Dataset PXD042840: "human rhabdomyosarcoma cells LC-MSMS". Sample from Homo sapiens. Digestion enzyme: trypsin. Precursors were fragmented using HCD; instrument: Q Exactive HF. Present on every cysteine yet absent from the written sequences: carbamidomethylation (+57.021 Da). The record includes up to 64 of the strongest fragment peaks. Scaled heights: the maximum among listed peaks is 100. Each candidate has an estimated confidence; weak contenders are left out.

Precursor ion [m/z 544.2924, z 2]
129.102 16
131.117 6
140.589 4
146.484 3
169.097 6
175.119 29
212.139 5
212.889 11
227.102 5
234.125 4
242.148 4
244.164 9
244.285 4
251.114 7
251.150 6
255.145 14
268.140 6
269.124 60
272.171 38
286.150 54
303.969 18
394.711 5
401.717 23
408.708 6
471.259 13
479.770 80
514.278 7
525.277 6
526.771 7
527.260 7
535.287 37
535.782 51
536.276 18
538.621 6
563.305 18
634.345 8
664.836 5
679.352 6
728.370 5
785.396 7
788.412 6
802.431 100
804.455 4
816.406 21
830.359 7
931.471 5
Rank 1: ERPAAPGHPR
Estimated confidence: 99%
Mods: none; Chemical formula: C46H74N18O13; Precursor mass error: +1.8 ppm; Share of listed intensity explained: 76%; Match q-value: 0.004; Source protein: Ubiquitin domain-containing protein 1 (UBTD1, Q9HAC8); Position in protein: 11-20; Precursor neutral mass: 1086.570 Da; Residues the ladder does not order: P3-A4, P6-G7
Fragment assignments:
169.097 internal PA
175.119 y1
255.145 y2-NH3
268.140 b2-H2O
269.124 b2-NH3
272.171 y2
286.150 b2
401.717 y8++
408.708 b8++
471.259 y9-NH3++
479.770 y9++
525.277 b5
535.287 p-H2O++
535.782 p-NH3++
563.305 y5
634.345 y6
679.352 b7
788.412 a8
802.431 y8
816.406 b8